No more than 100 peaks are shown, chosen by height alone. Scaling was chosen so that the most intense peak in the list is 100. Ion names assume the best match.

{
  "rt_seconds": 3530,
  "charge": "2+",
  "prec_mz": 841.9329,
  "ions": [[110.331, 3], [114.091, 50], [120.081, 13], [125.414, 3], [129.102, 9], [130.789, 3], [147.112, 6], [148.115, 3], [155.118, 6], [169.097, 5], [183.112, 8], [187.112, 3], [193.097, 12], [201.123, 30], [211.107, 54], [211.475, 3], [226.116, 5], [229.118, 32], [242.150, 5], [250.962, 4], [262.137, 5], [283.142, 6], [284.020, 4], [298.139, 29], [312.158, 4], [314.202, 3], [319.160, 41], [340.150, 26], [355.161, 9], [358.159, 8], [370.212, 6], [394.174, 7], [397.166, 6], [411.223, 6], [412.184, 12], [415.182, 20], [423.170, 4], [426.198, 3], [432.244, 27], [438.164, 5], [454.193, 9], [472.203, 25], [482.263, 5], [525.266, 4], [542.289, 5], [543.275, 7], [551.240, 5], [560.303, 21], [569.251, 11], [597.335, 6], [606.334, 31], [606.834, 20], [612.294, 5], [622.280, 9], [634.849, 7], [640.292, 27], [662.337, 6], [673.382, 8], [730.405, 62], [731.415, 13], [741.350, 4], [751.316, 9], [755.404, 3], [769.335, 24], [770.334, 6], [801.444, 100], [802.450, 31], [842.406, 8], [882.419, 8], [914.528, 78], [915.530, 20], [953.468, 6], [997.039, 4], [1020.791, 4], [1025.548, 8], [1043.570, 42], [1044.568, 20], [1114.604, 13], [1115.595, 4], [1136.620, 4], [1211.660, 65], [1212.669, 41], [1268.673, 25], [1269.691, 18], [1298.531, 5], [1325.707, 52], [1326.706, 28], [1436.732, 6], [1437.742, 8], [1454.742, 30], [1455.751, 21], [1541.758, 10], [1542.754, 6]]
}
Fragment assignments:
y1 +K	147.112
y2 +D	262.137
y3 +G	319.160
y4 +I	432.244
y5 +Q	560.303
y6 +L	673.382
y7 +G	730.405
y8 +A	801.444
y9 +I	914.528
y10 +E	1043.570
y11 +A	1114.604
y12 +P	1211.660
y12++	606.334
y13 +G	1268.673
y13++	634.849
y14 +G	1325.707
y15 +E	1454.742
b2 +(ac)-VS	229.118
b3 +E	358.159
b4 +G	415.182
b5 +G	472.203
b6 +P	569.251
b7 +A	640.292
b8 +E	769.335
b9 +I	882.419
y1-H2O	129.102
y5-H2O	542.289
y5-NH3	543.275
y12-H2O++	597.335
y15-H2O	1436.732
b2-H2O	211.107
b3-H2O	340.150
b4-H2O	397.166
b5-H2O	454.193
b6-H2O	551.240
b7-H2O	622.280
b8-H2O	751.316
a1	114.091
a2	201.123
a7	612.294
internal PA	169.097
internal GPA	226.116
internal LQ	242.150
internal PAE	298.139
internal GPAE	355.161
internal PAEI	411.223
internal PAEIA	482.263
y12++ iso1	606.834
y7 iso1	731.415
b8 iso1	770.334
y8 iso1	802.450
y9 iso1	915.530
y10 iso1	1044.568
y12 iso1	1212.669
y14 iso1	1326.706
y15-H2O iso1	1437.742
y15 iso1	1455.751
ID: (ac)-VSEGGPAEIAGLQIGDK
Probability correct: 99%
Alternatives: -
PTMs: acetylation on the N-terminus | Monoisotopic mass: 1681.8523 Da | Mass error: -0.6 ppm | Bonds covered: 15 of 16 | Observed mass: 1681.851 Da

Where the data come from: Taxonomy: Homo sapiens. Protein digestion was performed with trypsin. Acquired with HCD fragmentation.